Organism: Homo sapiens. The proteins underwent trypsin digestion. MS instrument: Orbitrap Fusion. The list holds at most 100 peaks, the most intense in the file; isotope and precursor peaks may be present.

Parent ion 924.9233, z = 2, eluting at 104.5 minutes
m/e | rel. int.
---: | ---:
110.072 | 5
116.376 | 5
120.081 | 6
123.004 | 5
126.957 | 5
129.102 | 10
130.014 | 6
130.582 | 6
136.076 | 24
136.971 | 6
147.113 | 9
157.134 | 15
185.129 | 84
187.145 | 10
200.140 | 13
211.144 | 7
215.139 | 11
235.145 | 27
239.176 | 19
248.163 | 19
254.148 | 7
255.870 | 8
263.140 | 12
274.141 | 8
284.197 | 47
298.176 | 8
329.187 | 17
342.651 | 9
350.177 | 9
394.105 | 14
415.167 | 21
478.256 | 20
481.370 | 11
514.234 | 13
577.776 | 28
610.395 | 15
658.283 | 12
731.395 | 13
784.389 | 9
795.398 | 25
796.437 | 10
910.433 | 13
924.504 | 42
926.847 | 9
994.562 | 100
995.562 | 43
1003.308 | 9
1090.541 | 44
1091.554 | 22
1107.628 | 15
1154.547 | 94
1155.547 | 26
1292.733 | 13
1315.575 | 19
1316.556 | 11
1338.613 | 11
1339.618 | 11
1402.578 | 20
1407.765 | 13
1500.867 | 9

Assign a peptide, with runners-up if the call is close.
IAVYSC(cm)PFDGM(ox)ITETK
Est. probability: 99%

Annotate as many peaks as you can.
1154.547: y10, 185.129: b2, 284.197: b3, 1090.541: y10-CH4SO, 577.776: y10 2+, 235.145: int VY-CO, 1155.547: y10 13C, 795.398: y7, 136.076: imm Y, 1091.554: y10-CH4SO 13C, 1402.578: y12, 478.256: y4, 1315.575: y11, 248.163: y2, 157.134: a2, 731.395: y7-CH4SO, 910.433: y8, 263.140: int VY, 658.283: y11 2+, 215.139: int IT, 129.102: y1-H2O, 187.145: int IT-CO, 147.113: y1, 120.081: imm F

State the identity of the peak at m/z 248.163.
At m/z 248.163: y2, corresponding to the last 2 residues (TK), charge 1+.